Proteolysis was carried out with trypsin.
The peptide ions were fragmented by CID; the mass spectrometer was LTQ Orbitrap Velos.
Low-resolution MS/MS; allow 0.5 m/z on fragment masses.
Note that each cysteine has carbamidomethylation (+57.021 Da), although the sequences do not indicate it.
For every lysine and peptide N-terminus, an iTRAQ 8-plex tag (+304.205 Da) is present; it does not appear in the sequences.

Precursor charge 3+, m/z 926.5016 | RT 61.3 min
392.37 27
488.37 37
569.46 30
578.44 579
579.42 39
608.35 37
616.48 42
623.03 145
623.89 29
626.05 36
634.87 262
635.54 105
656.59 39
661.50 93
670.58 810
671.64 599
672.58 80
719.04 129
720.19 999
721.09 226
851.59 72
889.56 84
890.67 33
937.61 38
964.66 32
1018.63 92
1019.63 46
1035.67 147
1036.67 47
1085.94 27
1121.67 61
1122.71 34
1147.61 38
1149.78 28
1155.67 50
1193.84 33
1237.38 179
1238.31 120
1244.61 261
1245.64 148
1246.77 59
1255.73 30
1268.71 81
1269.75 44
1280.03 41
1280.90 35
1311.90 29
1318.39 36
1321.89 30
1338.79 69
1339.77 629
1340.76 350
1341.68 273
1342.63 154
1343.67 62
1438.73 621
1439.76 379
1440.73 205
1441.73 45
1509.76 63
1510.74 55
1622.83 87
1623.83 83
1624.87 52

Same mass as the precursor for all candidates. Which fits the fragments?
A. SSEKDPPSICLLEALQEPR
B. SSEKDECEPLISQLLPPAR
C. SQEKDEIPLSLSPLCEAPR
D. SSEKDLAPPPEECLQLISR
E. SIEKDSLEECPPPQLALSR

D

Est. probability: 99%
Peak annotations:
  392.37 b1+
  488.37 y4+
  578.44 b5++
  608.35 b3+
  616.48 y5+
  623.03 y10++
  634.87 b6++
  661.50 b7-H2O++
  670.58 b7++
  719.04 b8++
  720.19 y12++
  889.56 y7+
  890.67 y7+ M+1
  1018.63 y8+
  1019.63 y8+ M+1
  1147.61 y9+
  1155.67 b5+
  1244.61 y10+
  1245.64 y10+ M+1
  1268.71 b6+
  1269.75 b6+ M+1
  1339.77 b7+
  1340.76 b7+ M+1
  1438.73 y12+
  1439.76 y12+ M+1
  1509.76 y13+
  1510.74 y13+ M+1
  1622.83 y14+
  1623.83 y14+ M+1